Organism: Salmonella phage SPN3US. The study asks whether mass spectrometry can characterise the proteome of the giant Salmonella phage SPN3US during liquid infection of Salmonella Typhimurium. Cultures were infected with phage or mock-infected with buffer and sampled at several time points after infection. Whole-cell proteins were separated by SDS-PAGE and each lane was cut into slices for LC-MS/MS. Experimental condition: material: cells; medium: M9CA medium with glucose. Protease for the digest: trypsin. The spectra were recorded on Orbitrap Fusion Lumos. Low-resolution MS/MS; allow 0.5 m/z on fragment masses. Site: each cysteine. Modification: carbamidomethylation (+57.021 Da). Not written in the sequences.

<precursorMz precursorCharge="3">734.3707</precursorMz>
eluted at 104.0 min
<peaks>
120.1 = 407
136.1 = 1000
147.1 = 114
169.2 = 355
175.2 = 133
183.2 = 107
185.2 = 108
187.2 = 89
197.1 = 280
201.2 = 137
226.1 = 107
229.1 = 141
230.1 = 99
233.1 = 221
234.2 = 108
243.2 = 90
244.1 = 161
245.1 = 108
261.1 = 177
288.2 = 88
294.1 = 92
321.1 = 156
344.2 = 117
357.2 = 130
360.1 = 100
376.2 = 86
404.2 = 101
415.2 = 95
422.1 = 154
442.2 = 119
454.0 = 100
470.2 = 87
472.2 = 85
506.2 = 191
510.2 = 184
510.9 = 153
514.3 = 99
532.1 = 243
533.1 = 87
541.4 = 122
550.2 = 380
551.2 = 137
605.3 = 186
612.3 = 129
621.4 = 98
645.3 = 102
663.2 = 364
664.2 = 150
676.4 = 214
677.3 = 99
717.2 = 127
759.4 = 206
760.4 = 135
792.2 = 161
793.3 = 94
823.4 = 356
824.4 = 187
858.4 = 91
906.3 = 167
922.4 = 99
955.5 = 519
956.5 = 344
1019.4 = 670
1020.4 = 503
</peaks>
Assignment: [+42.0106]-YDTQIENIYPVFAVAM[+15.9949]LR
Confidence: probable
Mods: acetylation on the N-terminus and oxidation on M16
Elemental formula: C101H153N23O30S
Precursor error: +1.3 ppm
Matched intensity: 52%
Backbone bonds with an ion: 13 of 17
From protein: Uncharacterized protein (SPN3US_0103, G5DEJ6)
Organism: Salmonella phage
Residues the ladder does not order: Y1-D2, Y9-P10, A15-M16, L17-R18
Labelled peaks: immonium Y = 136.1 | b8 = 1019.4 | b8+i = 1020.4 | immonium F = 120.1 | b4 = 550.2 | b5 = 663.2 | y7 = 823.4 | b4-H2O = 532.1 | y6 = 676.4 | y4 = 506.2 | y7+i = 824.4 | y5 = 605.3 | y9(2+) or b8(2+) = 510.2 | b7 = 906.3 | b6 = 792.2 | b2 = 321.1 | b3 = 422.1 | b5+i = 664.2 | b4+i = 551.2 | b5-H2O = 645.3 | y8 = 922.4 | y6+i = 677.3 | b6+i = 793.3 | y2 = 288.2